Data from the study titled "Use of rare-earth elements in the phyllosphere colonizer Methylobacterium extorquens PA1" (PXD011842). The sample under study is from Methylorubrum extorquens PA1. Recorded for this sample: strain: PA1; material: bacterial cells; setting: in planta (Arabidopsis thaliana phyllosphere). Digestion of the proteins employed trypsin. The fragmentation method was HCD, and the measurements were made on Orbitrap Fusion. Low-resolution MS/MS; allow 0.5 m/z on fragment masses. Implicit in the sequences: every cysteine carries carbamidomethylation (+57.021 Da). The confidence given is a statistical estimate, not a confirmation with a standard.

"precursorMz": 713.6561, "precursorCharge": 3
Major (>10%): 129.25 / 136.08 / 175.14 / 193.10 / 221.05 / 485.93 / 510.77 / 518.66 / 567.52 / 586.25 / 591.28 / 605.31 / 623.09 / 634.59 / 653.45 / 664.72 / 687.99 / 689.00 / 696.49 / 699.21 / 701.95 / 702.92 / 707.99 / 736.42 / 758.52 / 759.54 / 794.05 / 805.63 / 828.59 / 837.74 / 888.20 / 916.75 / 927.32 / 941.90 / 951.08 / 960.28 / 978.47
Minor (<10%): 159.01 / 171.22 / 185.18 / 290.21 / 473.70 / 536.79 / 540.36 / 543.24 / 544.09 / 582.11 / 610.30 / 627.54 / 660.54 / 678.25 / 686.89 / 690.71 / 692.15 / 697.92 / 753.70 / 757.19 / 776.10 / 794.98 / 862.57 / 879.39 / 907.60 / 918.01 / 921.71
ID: GYSGTSATSGNWAFEEYRR
Reliability: almost certain
Not ruled out: nothing close
Molecular formula: C93H131N27O32
Calculated mass: 2137.9453 Da
Share of listed intensity explained: 50%
Cleavages seen: 8 of 18
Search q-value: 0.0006
Measured neutral mass: 2137.946 Da
Order not shown by the fragments: G1-Y2, T8-W12, A13-R18
Fragment ions: 136.08 -> immonium Y, 159.01 -> immonium W, 175.14 -> y1, 193.10 -> a2, 221.05 -> b2, 290.21 -> b3-H2O, 485.93 -> y7++, 605.31 -> y4-H2O or y16-H2O+++, 758.52 -> y12++, 794.05 -> y13++, 837.74 -> y14++, 888.20 -> y15++, 916.75 -> y16++, 960.28 -> y17++